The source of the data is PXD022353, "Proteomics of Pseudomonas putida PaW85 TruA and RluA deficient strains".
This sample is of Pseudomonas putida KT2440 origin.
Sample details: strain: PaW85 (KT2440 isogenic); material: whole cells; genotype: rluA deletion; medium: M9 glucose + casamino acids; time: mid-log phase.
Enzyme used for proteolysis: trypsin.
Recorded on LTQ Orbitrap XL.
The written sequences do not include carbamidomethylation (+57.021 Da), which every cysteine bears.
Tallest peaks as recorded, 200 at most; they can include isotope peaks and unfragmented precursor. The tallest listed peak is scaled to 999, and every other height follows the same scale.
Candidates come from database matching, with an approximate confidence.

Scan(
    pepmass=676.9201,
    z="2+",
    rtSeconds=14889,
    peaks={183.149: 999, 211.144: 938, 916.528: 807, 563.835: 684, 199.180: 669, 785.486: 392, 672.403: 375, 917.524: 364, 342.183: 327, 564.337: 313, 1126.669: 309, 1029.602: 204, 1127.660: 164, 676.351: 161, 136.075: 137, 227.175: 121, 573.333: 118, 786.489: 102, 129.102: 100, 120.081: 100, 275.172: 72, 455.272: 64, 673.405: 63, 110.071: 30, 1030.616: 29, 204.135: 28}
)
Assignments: 204.14 is y2+, 275.17 is y3+, 573.33 is y6+, 672.40 is y7+, 785.49 is y8+, 916.53 is y9+, 1029.60 is y10+, 1126.67 is y11+, 563.84 is y11++, 227.18 is b2+, 129.10 is y1-H2O+, 199.18 is a2+, 183.15 is int(IP-CO), 211.14 is int(IP), 342.18 is int(PLM), 564.34 is y11++ M+1, 673.41 is y7+ M+1, 786.49 is y8+ M+1, 917.52 is y9+ M+1
Peptide: LIPLMIVNALAGK
Conf.: 0.99
Molecular formula: C63H113N15O15S | Precursor error: -0.4 ppm | Cleavages seen: 8 of 12 | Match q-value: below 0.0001 | Species: Pseudomonas putida | Stretches of unproven order: N8-L10, G12-K13